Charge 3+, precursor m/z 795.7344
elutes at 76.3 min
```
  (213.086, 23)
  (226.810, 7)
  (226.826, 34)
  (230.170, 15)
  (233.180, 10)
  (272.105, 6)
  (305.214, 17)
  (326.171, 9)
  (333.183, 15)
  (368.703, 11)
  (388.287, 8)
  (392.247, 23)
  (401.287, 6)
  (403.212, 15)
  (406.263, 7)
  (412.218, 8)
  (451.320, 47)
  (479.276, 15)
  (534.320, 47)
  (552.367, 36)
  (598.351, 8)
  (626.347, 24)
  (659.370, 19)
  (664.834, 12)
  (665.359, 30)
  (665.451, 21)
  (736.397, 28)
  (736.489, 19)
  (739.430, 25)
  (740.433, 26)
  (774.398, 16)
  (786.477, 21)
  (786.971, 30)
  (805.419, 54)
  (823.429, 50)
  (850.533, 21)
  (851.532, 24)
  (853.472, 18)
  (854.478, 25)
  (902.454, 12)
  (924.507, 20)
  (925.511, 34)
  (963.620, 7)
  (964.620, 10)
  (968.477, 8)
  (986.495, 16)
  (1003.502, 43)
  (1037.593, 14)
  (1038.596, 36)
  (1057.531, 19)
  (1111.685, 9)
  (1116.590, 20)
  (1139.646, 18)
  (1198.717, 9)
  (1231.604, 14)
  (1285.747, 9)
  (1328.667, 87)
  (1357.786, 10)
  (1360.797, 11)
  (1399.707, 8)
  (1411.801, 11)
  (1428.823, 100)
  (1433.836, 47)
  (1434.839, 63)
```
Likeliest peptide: (tmtpro)-TQMASYAPDITQDEELLR (almost certain, 99%)
Mods: a TMTpro tag on the N-terminus
Precursor mass error: -1.7 ppm
Intensity explained: 36%
Cleavages seen: 14 of 17
Protein: Cell division protein FtsX (ftsX, Q6MRC2)
Organism: Bdellovibrio bacteriovorus
Neutral mass: 2384.181 Da
Order taken from the database: L16-R18
Annotation: whole tag 305.21, int. PDI 326.17, y3 401.29, b1 406.26, b2 534.32, y5 659.37, y11(2+) 664.83, b3 665.36, b4 736.40, y6 774.40, b5-18 805.42, b5 823.43, y7 902.45, b6-18 968.48, b6 986.50, y8 1003.50, b7 1057.53, y9 1116.59, y10 1231.60, y11 1328.67, y12 1399.71
Likely interfering peptide: (tmtpro)-SSFINALTK(tmtpro), 2+, precursor 794.98. Ions: y1 451.32, b2 479.28, y2 552.37, b3 626.35, y3 665.45, y4 736.49, b4 739.43, y5 850.53, b5 853.47, b6 924.51, y6 963.62, b7 1037.59

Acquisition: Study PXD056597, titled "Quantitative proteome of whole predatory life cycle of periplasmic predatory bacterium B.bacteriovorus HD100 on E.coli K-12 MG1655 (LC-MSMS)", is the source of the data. Organism of origin: Bdellovibrio bacteriovorus HD100. The sample: strain: HD100 and K-12 MG1655; material: cell pellet; genotype: wild type; medium: Ca/HEPES buffer. Digestion: trypsin. Recorded on Orbitrap Fusion Lumos.